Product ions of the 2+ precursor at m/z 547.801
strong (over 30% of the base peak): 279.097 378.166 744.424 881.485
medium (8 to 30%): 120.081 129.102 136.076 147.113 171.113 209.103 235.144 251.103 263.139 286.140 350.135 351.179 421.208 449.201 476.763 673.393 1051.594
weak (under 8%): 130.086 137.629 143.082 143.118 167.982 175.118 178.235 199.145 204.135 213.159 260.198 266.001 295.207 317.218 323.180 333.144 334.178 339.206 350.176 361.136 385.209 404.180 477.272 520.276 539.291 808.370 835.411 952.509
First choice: [Carbamyl]-VAHALENGLK
P(correct): 85%
Alternative assignments: n/a
Monoisotopic mass: 1093.5880 Da; Cleavages seen: 7 of 9; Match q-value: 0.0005
Peaks accounted for: 129.10 (y1-18); 130.09 (y1-17); 143.08 (b1); 147.11 (y1); 260.20 (y2); 317.22 (y3); 323.18 (a3); 351.18 (b3); 476.76 (y9^2+); 539.29 (prec-17^2+); 673.39 (y6); 744.42 (y7); 835.41 (b8); 881.49 (y8); 952.51 (y9)

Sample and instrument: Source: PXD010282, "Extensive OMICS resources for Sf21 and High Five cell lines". The study covers Spodoptera frugiperda and Trichoplusia ni. Sample conditions: strain: High Five; material: cells; extract: tryptic peptides, high pH reversed-phase prefractionated; method: MaxQuant Andromeda peak list, HCD FTMS. Proteins were proteolysed with trypsin. The software merged each recognised isotope cluster into one peak at charge 1.